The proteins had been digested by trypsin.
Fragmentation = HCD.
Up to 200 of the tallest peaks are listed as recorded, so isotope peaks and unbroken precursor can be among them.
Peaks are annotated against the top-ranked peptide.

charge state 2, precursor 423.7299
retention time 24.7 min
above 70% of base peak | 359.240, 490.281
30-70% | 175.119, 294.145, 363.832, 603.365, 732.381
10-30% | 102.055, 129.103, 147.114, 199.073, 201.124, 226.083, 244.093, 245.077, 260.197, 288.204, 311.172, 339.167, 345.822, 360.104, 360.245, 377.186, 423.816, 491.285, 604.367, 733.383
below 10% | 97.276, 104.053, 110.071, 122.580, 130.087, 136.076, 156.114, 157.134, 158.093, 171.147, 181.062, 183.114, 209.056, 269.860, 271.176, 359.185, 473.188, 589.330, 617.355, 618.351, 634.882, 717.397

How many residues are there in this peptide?
7 residues.

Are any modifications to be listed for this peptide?
No.

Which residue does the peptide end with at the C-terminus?
Arginine (R)

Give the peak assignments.
y1 175.12; y2 288.20; y3 359.24; y4 490.28; y5 603.37; b2 244.09; y1-NH3 158.09; y2-NH3 271.18; b2-H2O 226.08; b3-H2O 339.17; a1 102.06; immonium M 104.05; y3 M+1 360.25; y4 M+1 491.29; y5 M+1 604.37

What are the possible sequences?
ENIMALR [very high, 99%]